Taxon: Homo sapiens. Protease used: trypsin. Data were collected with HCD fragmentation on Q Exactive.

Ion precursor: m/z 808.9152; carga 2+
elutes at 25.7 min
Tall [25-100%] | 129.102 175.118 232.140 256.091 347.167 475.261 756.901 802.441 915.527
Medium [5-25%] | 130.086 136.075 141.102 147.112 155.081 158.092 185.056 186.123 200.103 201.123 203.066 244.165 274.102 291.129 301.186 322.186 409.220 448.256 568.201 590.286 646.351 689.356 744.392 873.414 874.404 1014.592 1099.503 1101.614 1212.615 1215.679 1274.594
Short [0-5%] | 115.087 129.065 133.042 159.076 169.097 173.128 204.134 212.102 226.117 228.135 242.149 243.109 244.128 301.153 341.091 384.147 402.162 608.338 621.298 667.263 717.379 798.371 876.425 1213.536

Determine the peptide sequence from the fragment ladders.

Precursor m/z 808.9152 at 2+ works out to 1615.816 Da neutral mass.

The y-ion series, read from the C-terminus, with a start of 19.018 (water plus a proton):
y1 175.118: +156.100 = R
y2 232.140: +57.022 = G
y3 347.167: +115.027 = perhaps D
y4 475.261: +128.094 = K
y5 590.286: +115.025 = D
y6 689.356: +99.070 = V
y7 802.441: +113.085 = L/I
y8 915.527: +113.086 = L/I
y9 1014.592: +99.065 = V
Delta mass, final y ion to intact peptide (MH+): 602.23 = a gap of unknown composition

b series, reading in from the N-terminus, initial value a proton (1.007):
b2 203.066: +202.059 = a gap, perhaps A + M, or D + S
b3 274.102: +71.036 = A
b4 402.162: +128.060 = Q

The complement of y 1014.592 lies 201.08 from b 402.162: a gap, perhaps N + S

Together the steps give <202.059>AQ<201.08>VLLVDK<115.027>GR, with each open stretch written as its mass. L = Leu or Ile.

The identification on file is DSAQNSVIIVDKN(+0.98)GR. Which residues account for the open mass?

202.059: DS, 202.059 by calculation
201.08: NS, 201.075 by calculation
115.027: N(+0.98), 115.027 by calculation
Peptide mass: 1615.817 Da (calculated).

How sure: almost certain
Assignments:
ion	m/z
y1-NH3	158.092
int. SA	159.076
y1	175.118
b2-H2O	185.056
int. AQ	200.103
b2	203.066
y2	232.140
int. QN	243.109
int. DK	244.128
b3-H2O	256.091
b3	274.102
int. NSV	301.153
y3	347.167
b4-H2O	384.147
b4	402.162
y4	475.261
y5	590.286
y11++	608.338
y6	689.356
y7	802.441
y8	915.527
y9	1014.592